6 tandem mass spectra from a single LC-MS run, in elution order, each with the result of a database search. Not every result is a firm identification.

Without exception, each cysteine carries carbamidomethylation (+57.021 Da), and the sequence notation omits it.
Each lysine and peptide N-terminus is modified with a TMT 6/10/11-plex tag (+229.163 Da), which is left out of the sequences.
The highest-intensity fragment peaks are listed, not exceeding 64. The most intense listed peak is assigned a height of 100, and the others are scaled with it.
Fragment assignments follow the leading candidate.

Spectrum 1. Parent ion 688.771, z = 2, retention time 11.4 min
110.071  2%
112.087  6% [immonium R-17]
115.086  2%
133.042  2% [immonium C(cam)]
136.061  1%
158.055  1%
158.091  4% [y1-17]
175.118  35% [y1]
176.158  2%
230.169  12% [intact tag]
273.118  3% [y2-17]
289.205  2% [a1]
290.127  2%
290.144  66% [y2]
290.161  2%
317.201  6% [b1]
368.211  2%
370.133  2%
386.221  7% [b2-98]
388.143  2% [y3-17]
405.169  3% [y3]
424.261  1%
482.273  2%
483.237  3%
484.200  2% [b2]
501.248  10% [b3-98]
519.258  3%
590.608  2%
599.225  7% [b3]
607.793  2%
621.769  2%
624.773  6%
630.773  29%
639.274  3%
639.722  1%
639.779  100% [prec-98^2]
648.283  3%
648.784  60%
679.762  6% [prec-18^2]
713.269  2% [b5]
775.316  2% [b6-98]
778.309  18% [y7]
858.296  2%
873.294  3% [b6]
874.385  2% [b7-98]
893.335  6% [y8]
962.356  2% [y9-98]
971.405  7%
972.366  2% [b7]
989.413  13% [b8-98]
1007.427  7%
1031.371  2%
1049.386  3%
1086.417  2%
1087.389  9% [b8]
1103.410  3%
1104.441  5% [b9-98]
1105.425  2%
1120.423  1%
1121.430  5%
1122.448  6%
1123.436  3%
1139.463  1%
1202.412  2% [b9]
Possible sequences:
* SS(ph)DGGCVDDR, probability 98%
Calculated monoisotopic mass: 1375.5278 Da
Organism: Danio rerio
Measured neutral mass: 1375.527 Da

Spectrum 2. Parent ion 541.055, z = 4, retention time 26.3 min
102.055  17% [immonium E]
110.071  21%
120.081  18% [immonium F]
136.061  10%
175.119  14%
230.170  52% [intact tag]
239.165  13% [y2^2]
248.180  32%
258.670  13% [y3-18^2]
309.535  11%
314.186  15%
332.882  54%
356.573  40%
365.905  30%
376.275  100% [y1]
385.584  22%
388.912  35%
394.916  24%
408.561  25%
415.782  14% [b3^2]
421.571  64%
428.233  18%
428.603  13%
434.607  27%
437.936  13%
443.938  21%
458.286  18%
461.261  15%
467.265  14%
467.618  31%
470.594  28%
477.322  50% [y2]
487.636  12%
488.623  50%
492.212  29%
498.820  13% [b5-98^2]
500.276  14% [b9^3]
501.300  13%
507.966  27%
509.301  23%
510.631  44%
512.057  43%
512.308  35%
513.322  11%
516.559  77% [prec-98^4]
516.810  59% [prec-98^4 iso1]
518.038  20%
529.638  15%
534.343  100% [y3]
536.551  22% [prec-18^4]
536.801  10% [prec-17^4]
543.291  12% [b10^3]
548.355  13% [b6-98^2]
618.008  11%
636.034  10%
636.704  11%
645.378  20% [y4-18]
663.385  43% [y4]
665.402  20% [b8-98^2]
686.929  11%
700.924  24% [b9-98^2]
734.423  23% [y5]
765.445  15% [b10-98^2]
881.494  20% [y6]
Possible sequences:
* SKRPS(ph)VSFAEGTK, probability 85%
* S(ph)KRPSVSFAEGTK, probability 10%
Calculated monoisotopic mass: 2160.1913 Da
Organism: Danio rerio
Measured neutral mass: 2160.191 Da

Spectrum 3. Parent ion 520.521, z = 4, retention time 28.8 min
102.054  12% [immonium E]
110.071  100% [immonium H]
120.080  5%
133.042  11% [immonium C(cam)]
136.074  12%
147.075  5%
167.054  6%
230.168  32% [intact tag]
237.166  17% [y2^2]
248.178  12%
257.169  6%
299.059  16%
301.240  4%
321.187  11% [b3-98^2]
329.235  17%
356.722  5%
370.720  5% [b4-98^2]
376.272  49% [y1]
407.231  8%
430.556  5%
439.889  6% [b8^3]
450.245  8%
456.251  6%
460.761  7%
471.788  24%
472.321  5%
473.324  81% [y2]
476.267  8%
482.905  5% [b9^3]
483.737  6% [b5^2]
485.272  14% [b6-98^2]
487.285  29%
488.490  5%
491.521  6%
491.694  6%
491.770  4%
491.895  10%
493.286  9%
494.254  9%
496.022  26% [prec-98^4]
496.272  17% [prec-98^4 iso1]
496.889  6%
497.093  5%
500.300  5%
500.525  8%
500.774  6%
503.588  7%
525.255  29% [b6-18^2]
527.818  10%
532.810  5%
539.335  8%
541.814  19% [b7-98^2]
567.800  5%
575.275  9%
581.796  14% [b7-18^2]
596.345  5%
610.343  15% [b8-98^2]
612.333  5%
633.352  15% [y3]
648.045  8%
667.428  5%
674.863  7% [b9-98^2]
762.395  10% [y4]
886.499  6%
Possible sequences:
* RWS(ph)VQTIHECPK, probability 98%
Calculated monoisotopic mass: 2078.0538 Da
Organism: Danio rerio
Measured neutral mass: 2078.055 Da

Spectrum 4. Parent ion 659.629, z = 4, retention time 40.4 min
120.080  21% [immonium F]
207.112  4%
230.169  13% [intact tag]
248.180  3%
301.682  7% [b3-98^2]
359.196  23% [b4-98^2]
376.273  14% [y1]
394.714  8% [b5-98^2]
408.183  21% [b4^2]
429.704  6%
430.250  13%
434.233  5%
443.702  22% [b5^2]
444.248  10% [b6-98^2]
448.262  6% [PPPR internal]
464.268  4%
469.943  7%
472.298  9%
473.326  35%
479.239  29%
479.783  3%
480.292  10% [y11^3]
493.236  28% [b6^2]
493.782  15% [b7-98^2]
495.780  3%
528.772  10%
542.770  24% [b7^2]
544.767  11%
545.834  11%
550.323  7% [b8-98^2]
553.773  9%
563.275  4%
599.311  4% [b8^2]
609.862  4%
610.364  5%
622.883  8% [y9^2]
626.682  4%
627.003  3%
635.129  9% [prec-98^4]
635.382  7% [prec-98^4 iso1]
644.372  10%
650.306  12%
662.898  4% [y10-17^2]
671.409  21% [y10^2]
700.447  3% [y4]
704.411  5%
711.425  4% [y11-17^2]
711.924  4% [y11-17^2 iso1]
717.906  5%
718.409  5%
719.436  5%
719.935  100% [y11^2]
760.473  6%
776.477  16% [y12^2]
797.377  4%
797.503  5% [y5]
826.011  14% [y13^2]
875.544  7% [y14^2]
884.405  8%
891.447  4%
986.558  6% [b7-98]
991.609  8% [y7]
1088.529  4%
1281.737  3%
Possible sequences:
* RFS(ph)DAVVIPPPRPPPPNIK, probability 99%
Calculated monoisotopic mass: 2634.4817 Da
Organism: Danio rerio
Measured neutral mass: 2634.487 Da

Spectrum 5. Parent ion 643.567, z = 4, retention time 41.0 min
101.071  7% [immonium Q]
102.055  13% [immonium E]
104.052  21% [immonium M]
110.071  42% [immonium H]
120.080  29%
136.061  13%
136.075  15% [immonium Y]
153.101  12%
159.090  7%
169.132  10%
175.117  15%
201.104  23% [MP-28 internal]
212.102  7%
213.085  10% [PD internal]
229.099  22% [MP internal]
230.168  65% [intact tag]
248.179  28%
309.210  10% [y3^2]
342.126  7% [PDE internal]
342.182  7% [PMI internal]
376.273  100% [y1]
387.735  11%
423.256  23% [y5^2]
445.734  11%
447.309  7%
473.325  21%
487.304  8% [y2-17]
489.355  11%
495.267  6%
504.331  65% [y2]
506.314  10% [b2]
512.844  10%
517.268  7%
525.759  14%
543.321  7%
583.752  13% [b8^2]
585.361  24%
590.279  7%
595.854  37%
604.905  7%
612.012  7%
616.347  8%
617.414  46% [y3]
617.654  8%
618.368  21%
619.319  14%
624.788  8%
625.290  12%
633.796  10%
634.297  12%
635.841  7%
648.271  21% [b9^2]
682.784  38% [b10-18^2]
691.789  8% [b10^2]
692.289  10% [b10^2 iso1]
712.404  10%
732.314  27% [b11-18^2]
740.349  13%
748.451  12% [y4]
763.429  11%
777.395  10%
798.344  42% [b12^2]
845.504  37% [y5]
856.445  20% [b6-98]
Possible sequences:
* YLHGSS(ph)PDESVNMPMIQK, probability 70%
* YLHGS(ph)SPDESVNMPMIQK, probability 25%
Organism: Danio rerio
Measured neutral mass: 2570.239 Da

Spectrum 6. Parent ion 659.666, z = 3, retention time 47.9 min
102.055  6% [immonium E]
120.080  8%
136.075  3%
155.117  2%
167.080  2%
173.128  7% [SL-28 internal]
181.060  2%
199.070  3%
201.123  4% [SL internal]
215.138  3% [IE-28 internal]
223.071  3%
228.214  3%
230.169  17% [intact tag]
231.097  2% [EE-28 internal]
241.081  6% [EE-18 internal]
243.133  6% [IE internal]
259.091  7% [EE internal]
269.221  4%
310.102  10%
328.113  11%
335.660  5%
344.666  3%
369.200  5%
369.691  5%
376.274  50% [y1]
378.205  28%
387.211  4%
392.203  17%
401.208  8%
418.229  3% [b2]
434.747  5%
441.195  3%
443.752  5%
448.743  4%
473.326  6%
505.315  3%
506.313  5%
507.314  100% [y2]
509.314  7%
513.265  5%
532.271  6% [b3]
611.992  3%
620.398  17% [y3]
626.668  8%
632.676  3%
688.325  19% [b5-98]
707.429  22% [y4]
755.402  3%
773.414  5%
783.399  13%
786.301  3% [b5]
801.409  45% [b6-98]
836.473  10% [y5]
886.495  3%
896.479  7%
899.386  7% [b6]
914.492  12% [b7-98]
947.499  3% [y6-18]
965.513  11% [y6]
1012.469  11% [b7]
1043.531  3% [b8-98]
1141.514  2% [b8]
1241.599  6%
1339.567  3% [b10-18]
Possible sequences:
* GMNS(ph)SLIEESIMK, probability 60%
* GMNSS(ph)LIEESIMK, probability 35%
Organism: Danio rerio
Measured neutral mass: 1975.976 Da

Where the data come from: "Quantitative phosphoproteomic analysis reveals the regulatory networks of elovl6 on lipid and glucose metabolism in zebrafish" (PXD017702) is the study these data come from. The analysed material came from Danio rerio. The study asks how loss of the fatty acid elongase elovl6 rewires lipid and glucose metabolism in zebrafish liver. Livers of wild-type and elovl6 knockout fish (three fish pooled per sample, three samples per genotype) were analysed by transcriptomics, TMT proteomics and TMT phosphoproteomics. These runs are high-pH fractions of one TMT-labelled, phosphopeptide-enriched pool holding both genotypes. Conditions of this sample: material: liver; extract: IMAC phosphopeptide enrichment; tmt mix: wild type and elovl6 knockout livers. Protease: trypsin. Data were collected with HCD fragmentation on Q Exactive Plus.